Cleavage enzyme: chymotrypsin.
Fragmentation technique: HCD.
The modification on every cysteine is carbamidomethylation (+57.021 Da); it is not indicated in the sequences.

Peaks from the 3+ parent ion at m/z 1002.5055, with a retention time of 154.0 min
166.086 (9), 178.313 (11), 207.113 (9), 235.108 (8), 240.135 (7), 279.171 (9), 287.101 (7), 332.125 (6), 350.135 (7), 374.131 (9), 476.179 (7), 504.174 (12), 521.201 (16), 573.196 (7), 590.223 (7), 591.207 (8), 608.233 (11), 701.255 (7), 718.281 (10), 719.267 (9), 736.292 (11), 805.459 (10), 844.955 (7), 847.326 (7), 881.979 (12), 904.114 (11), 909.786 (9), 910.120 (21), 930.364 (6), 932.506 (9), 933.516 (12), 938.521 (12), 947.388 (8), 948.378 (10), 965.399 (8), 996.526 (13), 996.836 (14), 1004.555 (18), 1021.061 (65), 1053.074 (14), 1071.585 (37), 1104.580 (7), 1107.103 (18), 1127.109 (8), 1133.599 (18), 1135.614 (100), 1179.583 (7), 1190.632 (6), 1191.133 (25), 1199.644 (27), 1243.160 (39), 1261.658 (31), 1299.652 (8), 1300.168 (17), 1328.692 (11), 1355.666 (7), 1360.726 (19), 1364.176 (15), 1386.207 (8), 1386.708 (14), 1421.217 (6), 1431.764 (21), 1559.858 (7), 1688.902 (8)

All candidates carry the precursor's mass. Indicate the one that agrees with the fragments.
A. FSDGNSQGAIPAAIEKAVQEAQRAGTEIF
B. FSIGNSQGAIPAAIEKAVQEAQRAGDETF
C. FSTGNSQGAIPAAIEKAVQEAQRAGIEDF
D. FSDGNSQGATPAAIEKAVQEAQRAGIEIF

Which one? D, FSDGNSQGATPAAIEKAVQEAQRAGIEIF.

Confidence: 99%
Fragment ions: y1+ at 166.086 | a2+ at 207.113 | b2+ at 235.108 | int(PAA) at 240.135 | y2+ at 279.171 | int(DGN) at 287.101 | b3-H2O+ at 332.125 | b3+ at 350.135 | int(SDGN) at 374.131 | b5-NH3+ at 504.174 | b5+ at 521.201 | b6-H2O+ at 590.223 | b6-NH3+ at 591.207 | b6+ at 608.233 | b7-H2O+ at 718.281 | b7-NH3+ at 719.267 | b7+ at 736.292 | y7+ at 805.459 | y15++ at 844.955 | b9-NH3+ at 847.326 | y8+ at 933.516 | b10-H2O+ at 947.388 | b10-NH3+ at 948.378 | b10+ at 965.399 | p-NH3+++ at 996.836 | y9+ at 1004.555 | y19++ at 1021.061 | y20++ at 1071.585 | y21++ at 1107.103 | y22-NH3++ at 1127.109 | y10+ at 1133.599 | y22++ at 1135.614 | y23-H2O++ at 1190.632 | y23-NH3++ at 1191.133 | y23++ at 1199.644 | y24++ at 1243.160 | y11+ at 1261.658 | b26++ at 1299.652 | y26++ at 1328.692 | b27-NH3++ at 1355.666 | y12+ at 1360.726 | b27++ at 1364.176 | y27++ at 1386.207 | y27++ isotope at 1386.708 | y28-NH3++ at 1421.217 | y13+ at 1431.764 | y14+ at 1559.858 | y15+ at 1688.902